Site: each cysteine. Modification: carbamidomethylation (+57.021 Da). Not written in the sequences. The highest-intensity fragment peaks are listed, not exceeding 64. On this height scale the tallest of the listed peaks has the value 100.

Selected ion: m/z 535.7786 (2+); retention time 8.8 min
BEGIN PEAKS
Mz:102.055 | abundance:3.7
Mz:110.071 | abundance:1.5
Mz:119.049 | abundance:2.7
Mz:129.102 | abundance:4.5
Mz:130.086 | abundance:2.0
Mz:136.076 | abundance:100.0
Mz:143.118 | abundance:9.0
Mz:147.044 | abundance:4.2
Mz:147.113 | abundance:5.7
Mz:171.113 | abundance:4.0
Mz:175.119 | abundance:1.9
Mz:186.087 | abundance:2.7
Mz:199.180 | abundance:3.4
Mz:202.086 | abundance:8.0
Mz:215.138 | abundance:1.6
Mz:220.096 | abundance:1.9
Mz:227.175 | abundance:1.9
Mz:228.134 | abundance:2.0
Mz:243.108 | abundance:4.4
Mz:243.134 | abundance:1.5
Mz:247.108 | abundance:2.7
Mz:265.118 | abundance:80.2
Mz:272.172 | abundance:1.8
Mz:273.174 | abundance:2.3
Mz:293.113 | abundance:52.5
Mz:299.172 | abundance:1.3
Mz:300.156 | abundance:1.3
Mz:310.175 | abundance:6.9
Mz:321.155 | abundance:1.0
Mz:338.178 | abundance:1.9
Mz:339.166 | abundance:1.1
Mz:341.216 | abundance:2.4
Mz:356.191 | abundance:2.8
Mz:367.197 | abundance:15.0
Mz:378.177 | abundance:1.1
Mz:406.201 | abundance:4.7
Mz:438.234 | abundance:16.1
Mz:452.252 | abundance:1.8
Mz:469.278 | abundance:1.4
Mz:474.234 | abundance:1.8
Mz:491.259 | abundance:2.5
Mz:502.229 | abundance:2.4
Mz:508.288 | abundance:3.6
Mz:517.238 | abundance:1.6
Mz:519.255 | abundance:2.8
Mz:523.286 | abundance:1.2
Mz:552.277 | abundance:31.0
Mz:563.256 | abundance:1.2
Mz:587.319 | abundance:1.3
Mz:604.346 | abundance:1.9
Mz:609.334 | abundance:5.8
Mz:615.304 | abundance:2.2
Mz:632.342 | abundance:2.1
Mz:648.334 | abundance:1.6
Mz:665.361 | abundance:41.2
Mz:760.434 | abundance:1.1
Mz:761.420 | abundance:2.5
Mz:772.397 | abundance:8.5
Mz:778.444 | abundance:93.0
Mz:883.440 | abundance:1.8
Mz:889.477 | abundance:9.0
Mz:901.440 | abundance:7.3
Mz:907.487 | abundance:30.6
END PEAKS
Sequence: YELLNAGYK
Est. probability: 99%
Mods: none; Mass error: -1.6 ppm; Intensity explained: 84%; Backbone bonds with an ion: 8 of 8; Order not shown by the fragments: none
Peak assignments: immonium E (102.055), y1-H2O (129.102), y1-NH3 (130.086), immonium Y (136.076), y1 (147.113), internal NA (186.087), internal LL-CO (199.180), internal EL-CO (215.138), internal LL (227.175), internal LN (228.134), internal NAG (243.108), internal EL (243.134), a2 (265.118), b2 (293.113), internal LNA (299.172), y2 (310.175), internal LLN (341.216), internal LNAG (356.191), y3 (367.197), b3 (406.201), y4 (438.234), y5 (552.277), y6-NH3 (648.334), y6 (665.361), y7-NH3 (761.420), y7 (778.444), y8-H2O (889.477), y8 (907.487)

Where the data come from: Proteins were proteolysed with trypsin. The instrument in this experiment was Orbitrap Fusion Lumos.